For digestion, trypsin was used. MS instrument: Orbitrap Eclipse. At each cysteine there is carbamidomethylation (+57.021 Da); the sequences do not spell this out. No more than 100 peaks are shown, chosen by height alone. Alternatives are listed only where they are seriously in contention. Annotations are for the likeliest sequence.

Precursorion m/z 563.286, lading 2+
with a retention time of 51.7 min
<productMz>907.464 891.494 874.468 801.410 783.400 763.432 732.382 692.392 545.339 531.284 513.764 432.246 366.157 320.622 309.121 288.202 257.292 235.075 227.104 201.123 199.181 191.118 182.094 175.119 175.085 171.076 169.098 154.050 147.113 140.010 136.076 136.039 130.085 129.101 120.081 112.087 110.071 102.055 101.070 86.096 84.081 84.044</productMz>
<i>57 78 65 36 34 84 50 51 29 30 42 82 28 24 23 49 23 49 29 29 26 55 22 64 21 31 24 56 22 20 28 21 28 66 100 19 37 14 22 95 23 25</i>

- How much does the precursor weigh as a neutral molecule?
  Taking the proton mass 1.00728 off the m/z and then multiplying by 2 gives 1124.557 Da.

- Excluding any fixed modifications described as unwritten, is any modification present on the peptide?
  Yes, modified as follows: oxidation on M2.

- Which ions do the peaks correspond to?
  * 147.11 = y1 +K
* 432.25 = y4 +GLD
* 692.39 = y6 +FL
* 763.43 = y7 +A
* 891.49 = y8 +Q
* 235.08 = b2 +SM(+15.99)
* 129.10 = y1-H2O
* 130.09 = y1-NH3
* 874.47 = y8-NH3
* 171.08 = b2-CH4SO
* 531.28 = precursor-CH4SO++
* 84.04 = imm(Q-NH3)
* 84.08 = imm(K-NH3)
* 86.10 = imm(L/I)
* 101.07 = imm(Q)
* 120.08 = imm(F)

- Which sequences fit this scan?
  SM(+15.99)QAFLGLDK, 0.99